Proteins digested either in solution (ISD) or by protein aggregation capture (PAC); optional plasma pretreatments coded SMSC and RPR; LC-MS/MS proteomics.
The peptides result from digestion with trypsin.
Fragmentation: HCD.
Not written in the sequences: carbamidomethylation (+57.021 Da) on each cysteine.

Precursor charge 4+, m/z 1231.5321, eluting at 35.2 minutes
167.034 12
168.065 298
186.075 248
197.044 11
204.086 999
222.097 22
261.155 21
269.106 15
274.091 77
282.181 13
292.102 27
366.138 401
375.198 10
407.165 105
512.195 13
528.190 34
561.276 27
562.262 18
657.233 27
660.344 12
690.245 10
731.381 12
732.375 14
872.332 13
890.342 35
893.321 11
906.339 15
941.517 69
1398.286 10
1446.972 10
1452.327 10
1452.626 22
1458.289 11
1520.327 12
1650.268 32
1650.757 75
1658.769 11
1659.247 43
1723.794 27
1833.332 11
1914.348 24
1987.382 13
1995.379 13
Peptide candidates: not identified
Measured neutral mass: 4922.099 Da